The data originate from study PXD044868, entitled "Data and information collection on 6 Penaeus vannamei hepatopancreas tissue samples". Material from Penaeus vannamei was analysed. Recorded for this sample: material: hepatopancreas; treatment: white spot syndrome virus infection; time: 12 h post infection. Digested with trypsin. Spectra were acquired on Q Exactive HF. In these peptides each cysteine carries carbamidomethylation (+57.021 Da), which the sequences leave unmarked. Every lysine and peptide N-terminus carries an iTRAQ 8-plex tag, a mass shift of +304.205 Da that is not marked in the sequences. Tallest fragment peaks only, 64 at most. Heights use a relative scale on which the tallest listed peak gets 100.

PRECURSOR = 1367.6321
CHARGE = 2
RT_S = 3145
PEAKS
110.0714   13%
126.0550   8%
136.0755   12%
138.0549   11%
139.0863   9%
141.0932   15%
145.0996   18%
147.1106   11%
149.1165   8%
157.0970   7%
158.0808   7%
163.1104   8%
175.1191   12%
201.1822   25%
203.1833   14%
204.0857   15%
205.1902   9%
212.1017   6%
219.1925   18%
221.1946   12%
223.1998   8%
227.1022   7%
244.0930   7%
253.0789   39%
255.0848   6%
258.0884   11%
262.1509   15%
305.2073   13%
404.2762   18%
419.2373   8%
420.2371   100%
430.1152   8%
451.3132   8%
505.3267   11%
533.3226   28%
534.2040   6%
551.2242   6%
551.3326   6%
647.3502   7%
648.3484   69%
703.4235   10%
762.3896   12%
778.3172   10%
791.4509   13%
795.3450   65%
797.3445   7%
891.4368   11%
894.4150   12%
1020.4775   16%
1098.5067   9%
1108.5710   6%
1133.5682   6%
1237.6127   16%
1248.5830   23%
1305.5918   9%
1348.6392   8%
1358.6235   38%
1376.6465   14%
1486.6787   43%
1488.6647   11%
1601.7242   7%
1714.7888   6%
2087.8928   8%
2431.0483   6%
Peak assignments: 175.1191: y(1), 262.1509: y(2), 551.2242: y(4), 795.3450: y(6), 894.4150: y(7), 1098.5067: y(9), 1358.6235: y(11), 1486.6787: y(13), 1714.7888: y(15), 420.2371: b(1), 533.3226: b(2), 648.3484: b(3), 762.3896: b(4), 891.4368: b(5), 1020.4775: b(6), 1133.5682: b(7), 1248.5830: b(8), 1376.6465: b(10), 534.2040: y(4)-NH3, 778.3172: y(6)-NH3, 505.3267: a(2), 244.0930: internal NE, 136.0755: imm(Y)
Candidate sequences:
1. DLN[Deamidated]NEELDGAPYGFVPFCESR | fairly confident
PTMs: deamidation on N3
Calculated monoisotopic mass: 2733.2535 Da
Explained intensity: 54%
Backbone bonds with an ion: 15 of 20
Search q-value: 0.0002
Protein match: Putative UDP-glucose:glycoprotein glucosyltransferase (C7M84_012517, A0A423SYE3)
Position in protein: 1362-1382
Species: Penaeus vannamei
Observed mass: 2733.250 Da
Order taken from the database: G9-A10, P11-Y12, G13-F14, P16-F17, C18-E19